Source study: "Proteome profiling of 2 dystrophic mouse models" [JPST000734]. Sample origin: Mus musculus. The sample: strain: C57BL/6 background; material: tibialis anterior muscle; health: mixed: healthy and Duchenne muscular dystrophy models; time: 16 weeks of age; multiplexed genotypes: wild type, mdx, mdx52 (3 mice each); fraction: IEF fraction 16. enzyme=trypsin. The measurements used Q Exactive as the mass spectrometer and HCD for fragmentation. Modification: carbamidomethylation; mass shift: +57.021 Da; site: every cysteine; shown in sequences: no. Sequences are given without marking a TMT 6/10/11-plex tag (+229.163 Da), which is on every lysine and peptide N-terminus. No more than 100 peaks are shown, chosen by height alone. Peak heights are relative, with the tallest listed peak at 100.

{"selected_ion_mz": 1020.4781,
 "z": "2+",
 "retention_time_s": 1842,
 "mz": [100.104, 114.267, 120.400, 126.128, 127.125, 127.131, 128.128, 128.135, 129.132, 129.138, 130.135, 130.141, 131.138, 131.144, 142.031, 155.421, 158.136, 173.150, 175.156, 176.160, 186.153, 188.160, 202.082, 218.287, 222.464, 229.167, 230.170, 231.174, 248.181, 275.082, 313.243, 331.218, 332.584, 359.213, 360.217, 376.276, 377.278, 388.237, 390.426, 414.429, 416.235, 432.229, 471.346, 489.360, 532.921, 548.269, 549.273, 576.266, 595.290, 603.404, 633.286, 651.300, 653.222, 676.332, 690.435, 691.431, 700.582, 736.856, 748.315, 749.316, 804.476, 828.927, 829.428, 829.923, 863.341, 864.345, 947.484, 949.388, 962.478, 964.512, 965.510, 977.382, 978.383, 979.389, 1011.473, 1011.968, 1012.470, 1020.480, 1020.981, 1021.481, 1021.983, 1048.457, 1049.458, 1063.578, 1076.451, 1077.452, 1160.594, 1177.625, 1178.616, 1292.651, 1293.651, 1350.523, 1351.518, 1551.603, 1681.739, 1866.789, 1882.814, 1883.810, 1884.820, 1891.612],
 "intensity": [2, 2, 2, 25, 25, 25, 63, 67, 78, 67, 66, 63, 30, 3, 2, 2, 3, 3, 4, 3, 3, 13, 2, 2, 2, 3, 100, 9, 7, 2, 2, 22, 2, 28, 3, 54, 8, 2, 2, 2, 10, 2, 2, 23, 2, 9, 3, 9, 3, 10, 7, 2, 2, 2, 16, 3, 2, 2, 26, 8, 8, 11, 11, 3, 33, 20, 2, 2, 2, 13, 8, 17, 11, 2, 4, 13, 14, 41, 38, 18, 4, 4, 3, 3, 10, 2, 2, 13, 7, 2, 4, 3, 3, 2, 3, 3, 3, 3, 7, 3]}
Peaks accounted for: 376.276 (y1 +K), 489.360 (y2 +L), 603.404 (y3 +N), 690.435 (y4 +S), 804.476 (y5 +N), 964.512 (y6 +C), 1063.578 (y7 +V), 1177.625 (y8 +N), 1292.651 (y9 +D), 1681.739 (y13), 359.213 (b1 +E), 416.235 (b2 +G), 576.266 (b3 +C), 633.286 (b4 +G), 748.315 (b5 +D), 863.341 (b6 +D), 977.382 (b7 +N), 1076.451 (b8 +V), 1350.523 (b10 +CN), 1551.603 (b12 +SN), 471.346 (y2-H2O), 947.484 (y6-NH3), 1160.594 (y8-NH3), 331.218 (a1), 388.237 (a2), 548.269 (a3), 949.388 (a7), 1048.457 (a8), 1011.473 (precursor-H2O++), 1011.968 (precursor-NH3++), 1020.480 (precursor++), 202.082 (internal NS), 275.082 (internal CN), 230.170 (intact tag), 126.128 (reporter ion), 127.125 (reporter ion), 127.131 (reporter ion), 128.128 (reporter ion), 128.135 (reporter ion), 129.132 (reporter ion), 129.138 (reporter ion), 130.135 (reporter ion), 130.141 (reporter ion), 131.138 (reporter ion), 131.144 (reporter ion), 231.174 (intact tag 13C), 360.217 (b1 13C), 377.278 (y1 13C), 549.273 (a3 13C), 749.316 (b5 13C), 864.345 (b6 13C), 965.510 (y6 13C), 978.383 (b7 13C), 979.389 (b7 13C2), 1012.470 (precursor-NH3++ 13C), 1020.981 (precursor++ 13C), 1021.481 (precursor++ 13C2), 1021.983 (precursor++ 13C3), 1049.458 (a8 13C), 1077.452 (b8 13C), 1293.651 (y9 13C), 1351.518 (b10 13C)
Best match: EGCGDDNVCNSNLK
Certainty: 0.99
Formula: C75[13C]8H136N22[15N]2O31S2
Monoisotopic mass: 2038.9454 Da
Mass error: -1.8 ppm
Share of listed intensity explained: 90%
Backbone bonds with an ion: 13 of 13
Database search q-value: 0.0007
Residues the ladder does not order: none